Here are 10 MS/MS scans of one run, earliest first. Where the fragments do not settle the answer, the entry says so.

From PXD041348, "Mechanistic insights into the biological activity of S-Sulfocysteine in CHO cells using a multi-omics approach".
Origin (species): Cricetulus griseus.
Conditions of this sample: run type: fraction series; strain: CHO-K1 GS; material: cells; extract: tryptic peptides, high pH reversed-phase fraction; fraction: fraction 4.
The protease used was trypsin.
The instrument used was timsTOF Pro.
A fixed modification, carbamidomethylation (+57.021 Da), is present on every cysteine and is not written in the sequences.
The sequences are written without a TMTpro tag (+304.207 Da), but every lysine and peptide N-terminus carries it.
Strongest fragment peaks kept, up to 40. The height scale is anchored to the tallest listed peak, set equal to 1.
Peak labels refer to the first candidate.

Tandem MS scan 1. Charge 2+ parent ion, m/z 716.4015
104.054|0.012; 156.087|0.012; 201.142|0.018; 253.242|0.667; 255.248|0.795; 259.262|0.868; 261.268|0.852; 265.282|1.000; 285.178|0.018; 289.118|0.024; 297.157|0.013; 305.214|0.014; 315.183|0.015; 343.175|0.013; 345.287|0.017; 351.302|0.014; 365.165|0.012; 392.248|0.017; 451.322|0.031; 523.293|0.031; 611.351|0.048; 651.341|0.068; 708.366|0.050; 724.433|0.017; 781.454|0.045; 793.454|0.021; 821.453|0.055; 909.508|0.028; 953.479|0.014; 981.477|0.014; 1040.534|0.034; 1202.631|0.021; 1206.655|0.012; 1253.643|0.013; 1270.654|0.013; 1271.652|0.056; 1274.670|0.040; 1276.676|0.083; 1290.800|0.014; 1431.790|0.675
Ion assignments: 451.322 = y1, 611.351 = y2, 724.433 = y3, 781.454 = y4, 909.508 = y5, 392.248 = b1, 523.293 = b2, 651.341 = b3, 708.366 = b4, 821.453 = b5, 981.477 = b6, 793.454 = a5, 953.479 = a6, 1431.790 = prec, 104.054 = immonium M, 305.214 = intact tag
ID: SMQGLCK
Match probability: 90%

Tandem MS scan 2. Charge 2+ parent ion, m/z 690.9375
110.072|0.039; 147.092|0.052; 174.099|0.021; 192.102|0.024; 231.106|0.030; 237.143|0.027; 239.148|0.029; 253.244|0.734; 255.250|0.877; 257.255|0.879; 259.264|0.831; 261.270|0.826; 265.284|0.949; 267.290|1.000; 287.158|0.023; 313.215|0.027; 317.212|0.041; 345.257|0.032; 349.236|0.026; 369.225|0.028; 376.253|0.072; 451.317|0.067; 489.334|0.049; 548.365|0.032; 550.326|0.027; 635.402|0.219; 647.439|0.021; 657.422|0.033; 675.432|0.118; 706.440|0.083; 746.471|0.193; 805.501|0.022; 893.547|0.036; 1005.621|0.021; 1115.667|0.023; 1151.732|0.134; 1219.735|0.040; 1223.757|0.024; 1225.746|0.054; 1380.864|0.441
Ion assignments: 451.317 = y1, 635.402 = y3, 706.440 = y4, 805.501 = y5, 1005.621 = y7, 376.253 = b1, 489.334 = b2, 675.432 = b4, 746.471 = b5, 657.422 = b4-H2O, 548.365 = a3, 647.439 = a4, 1380.864 = prec
ID: ALSVAPSK
Match probability: 90%

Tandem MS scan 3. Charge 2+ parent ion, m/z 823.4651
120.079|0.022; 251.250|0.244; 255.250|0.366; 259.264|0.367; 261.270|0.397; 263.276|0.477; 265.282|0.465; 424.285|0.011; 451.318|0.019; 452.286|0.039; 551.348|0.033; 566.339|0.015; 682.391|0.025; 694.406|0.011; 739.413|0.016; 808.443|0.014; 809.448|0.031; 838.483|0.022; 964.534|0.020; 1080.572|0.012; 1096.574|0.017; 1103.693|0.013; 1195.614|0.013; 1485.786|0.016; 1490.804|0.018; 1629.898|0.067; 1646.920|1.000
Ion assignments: 451.318 = y1, 566.339 = y2, 694.406 = y3, 808.443 = y4, 964.534 = y6, 452.286 = b1, 551.348 = b2, 682.391 = b3, 739.413 = b4, 838.483 = b5, 1080.572 = b7, 1195.614 = b8, 424.285 = a1, 120.079 = immonium F
ID: FVMGVNQN[+0.9840]K
Match probability: 85%
Other possibilities: another sequence or form 15%

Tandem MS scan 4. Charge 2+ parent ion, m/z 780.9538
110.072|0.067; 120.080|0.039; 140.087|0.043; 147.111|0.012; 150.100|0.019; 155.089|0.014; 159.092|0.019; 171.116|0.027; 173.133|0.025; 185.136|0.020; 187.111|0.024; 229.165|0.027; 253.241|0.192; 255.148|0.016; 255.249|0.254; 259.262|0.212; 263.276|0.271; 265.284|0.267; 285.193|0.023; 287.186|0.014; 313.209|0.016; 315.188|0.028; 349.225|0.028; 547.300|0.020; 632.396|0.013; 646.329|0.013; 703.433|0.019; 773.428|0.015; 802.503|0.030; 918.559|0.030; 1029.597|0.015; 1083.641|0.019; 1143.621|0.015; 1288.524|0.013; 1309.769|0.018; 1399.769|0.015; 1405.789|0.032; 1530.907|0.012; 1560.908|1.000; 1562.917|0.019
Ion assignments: 1143.621 = y11, 632.396 = b3, 703.433 = b4, 802.503 = b5, 255.148 = y2-NH3, 1560.908 = prec
ID: LDVAVLVGSMPR
Match probability: 85%
Other possibilities: another sequence or form 15%

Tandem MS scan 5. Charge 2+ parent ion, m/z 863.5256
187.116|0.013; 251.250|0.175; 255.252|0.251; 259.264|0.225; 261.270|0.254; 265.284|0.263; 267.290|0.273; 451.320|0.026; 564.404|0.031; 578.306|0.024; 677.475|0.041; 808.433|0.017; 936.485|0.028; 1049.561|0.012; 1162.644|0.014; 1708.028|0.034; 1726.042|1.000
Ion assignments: 451.320 = y1, 564.404 = y2, 677.475 = y3, 578.306 = b3, 808.433 = b5, 936.485 = b6, 1049.561 = b7, 1162.644 = b8, 1726.042 = prec
ID: ASDVMQLLLK
Match probability: 90%

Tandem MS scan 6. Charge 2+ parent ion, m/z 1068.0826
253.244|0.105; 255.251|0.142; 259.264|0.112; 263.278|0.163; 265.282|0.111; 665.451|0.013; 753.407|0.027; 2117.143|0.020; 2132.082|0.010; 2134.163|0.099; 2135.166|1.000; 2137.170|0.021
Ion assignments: 665.451 = y3, 753.407 = b4, 2135.166 = prec
ID: AETFPFNPFDLTK
Match probability: 60%
Other possibilities: another sequence or form 40%

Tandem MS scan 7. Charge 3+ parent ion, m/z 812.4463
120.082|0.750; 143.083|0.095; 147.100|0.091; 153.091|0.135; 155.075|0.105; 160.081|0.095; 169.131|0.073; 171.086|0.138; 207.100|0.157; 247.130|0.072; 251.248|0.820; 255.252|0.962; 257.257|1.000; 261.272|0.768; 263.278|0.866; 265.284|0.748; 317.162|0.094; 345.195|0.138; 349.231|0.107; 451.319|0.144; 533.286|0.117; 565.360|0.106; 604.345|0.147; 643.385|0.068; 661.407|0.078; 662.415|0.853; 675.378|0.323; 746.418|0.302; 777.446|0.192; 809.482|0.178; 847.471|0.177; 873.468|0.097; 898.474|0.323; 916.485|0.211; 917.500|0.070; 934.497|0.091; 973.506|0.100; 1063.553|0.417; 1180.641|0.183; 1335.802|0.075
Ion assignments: 451.319 = y1, 565.360 = y2, 662.415 = y3, 809.482 = y4, 604.345 = b3, 675.378 = b4, 746.418 = b5, 847.471 = b6, 934.497 = b7, 1180.641 = b9, 973.506 = y15-NH3²⁺, 1063.553 = b8-H2O, 120.082 = immonium F
ID: PAMAATSFVLMTTFPNK
Match probability: 99%

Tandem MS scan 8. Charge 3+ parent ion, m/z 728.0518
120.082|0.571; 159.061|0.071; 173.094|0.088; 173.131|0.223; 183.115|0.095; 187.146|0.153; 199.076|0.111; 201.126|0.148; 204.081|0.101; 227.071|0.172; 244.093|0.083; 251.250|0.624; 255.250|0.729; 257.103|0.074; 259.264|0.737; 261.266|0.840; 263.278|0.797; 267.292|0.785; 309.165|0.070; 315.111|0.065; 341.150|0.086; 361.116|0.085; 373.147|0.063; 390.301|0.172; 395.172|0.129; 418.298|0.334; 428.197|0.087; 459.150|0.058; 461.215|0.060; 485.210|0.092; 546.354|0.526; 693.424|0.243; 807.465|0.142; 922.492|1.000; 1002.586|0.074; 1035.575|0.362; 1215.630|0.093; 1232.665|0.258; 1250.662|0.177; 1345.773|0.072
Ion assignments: 418.298 = b1, 546.354 = b2, 693.424 = b3, 807.465 = b4, 922.492 = b5, 1035.575 = b6, 1250.662 = b8, 244.093 = y2-NH3, 1232.665 = b8-H2O, 390.301 = a1, 120.082 = immonium F
ID: IQFNDLQSLLCATLQN
Match probability: 90%

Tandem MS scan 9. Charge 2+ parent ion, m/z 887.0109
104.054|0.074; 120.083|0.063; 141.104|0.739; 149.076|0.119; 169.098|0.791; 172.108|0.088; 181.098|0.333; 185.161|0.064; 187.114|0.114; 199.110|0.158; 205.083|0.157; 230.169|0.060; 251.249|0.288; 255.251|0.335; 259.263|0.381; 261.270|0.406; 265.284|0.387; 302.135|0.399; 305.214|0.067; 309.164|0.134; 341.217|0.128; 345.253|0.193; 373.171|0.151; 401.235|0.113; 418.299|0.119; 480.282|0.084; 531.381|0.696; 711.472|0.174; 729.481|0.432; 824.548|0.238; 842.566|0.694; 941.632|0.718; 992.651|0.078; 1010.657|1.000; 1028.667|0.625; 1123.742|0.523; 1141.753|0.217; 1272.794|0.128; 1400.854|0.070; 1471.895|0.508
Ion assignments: 205.083 = y2, 302.135 = y3, 373.171 = y4, 418.299 = b1, 531.381 = b2, 729.481 = b4, 842.566 = b5, 941.632 = b6, 1028.667 = b7, 1141.753 = b8, 1272.794 = b9, 1400.854 = b10, 1471.895 = b11, 711.472 = b4-H2O, 824.548 = b5-H2O, 1010.657 = b7-H2O, 1123.742 = b8-H2O, 141.104 = int. AP-CO, 169.098 = int. AP, 181.098 = int. PT-H2O, 199.110 = int. PT, 104.054 = immonium M, 305.214 = intact tag
ID: LIPTLVSIMQAPAD
Match probability: 99%

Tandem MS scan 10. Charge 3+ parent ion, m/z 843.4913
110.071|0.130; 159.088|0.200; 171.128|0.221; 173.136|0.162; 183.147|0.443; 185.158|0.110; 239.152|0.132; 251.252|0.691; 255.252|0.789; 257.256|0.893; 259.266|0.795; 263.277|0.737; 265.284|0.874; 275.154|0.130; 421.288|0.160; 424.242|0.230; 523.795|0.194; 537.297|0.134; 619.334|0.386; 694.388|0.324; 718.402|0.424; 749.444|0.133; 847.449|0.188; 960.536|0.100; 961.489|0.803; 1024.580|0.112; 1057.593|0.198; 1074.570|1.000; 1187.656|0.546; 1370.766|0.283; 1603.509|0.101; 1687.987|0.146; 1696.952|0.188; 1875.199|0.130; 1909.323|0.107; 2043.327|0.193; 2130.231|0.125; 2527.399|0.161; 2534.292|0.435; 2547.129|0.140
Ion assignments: 619.334 = b3, 718.402 = b4, 847.449 = b5, 961.489 = b6, 1074.570 = b7, 1187.656 = b8, 1696.952 = b13
ID: DQAVENILLSPLVVASSLGLVS
Match probability: 90%